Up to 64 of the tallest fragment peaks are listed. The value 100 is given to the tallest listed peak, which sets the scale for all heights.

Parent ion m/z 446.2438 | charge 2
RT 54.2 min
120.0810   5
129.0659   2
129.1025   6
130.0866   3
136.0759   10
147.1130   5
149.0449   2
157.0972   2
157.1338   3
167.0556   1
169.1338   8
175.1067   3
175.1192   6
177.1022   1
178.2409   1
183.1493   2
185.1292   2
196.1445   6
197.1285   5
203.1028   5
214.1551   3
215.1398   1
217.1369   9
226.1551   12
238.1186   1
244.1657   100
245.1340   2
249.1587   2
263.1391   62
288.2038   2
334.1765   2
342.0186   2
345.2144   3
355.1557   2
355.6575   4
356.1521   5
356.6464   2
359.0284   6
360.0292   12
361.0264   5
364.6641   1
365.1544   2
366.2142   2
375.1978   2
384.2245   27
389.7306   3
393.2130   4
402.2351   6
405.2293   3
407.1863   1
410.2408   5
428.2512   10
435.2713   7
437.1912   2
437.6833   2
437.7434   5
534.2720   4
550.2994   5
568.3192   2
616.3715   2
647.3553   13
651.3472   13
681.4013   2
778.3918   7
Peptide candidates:
1. IMLEVMR (high)
Modifications: none; Molecular formula: C38H70N10O10S2; Calculated mass: 890.4718 Da; Mass error: +1.4 ppm; Share of listed intensity explained: 10%; Backbone bonds with an ion: 5 of 6; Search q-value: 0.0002; Observed mass: 890.473 Da; Stretches of unproven order: V5-M6
What each peak is: 175.1192 y1+ | 405.2293 y3+ | 534.2720 y4+ | 647.3553 y5+ | 778.3918 y6+ | 245.1340 b2+ | 568.3192 b5-H2O+ | 217.1369 a2+

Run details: Derived from Moorella thermoacetica ATCC 39073. Sample details: strain: ATCC 39073. Proteolysis: trypsin. Mass spectrometer: Orbitrap Fusion Lumos. Fragmentation method: HCD.